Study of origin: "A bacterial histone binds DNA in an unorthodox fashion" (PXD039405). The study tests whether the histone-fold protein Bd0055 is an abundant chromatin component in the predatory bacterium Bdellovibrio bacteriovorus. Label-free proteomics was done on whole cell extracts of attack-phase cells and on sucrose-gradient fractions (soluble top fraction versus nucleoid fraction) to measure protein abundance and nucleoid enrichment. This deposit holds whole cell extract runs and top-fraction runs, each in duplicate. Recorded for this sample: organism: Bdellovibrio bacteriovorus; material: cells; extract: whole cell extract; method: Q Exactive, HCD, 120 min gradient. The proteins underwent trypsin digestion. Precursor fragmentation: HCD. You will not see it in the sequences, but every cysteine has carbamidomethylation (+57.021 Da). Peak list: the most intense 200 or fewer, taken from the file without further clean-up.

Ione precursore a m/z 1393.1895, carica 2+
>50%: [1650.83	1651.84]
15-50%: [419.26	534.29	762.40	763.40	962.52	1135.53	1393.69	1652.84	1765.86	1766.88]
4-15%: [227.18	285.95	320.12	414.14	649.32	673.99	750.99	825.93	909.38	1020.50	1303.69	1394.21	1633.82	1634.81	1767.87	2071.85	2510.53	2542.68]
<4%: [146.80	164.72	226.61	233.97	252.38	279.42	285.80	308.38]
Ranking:
#1 ILFGDFNNVDPSYNNLTVLDDSGKK - strong
Modifications: none; Calculated monoisotopic mass: 2784.3606 Da; Precursor error: +1.4 ppm; Backbone bonds with an ion: 9 of 24; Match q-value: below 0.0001
Fragment ions: b2 at 227.18; FGD internal at 320.12; y4 at 419.26; y5 at 534.29; y6 at 649.32; y7 at 762.40; y7 isotope at 763.40; y15++ at 825.93; y9 at 962.52; b9 at 1020.50; b10 at 1135.53; y12 at 1303.69; y15-NH3 at 1633.82; y15-NH3 isotope at 1634.81; y15 at 1650.83; y15 isotope at 1651.84; y15 2nd isotope at 1652.84; y16 at 1765.86; y16 isotope at 1766.88; y16 2nd isotope at 1767.87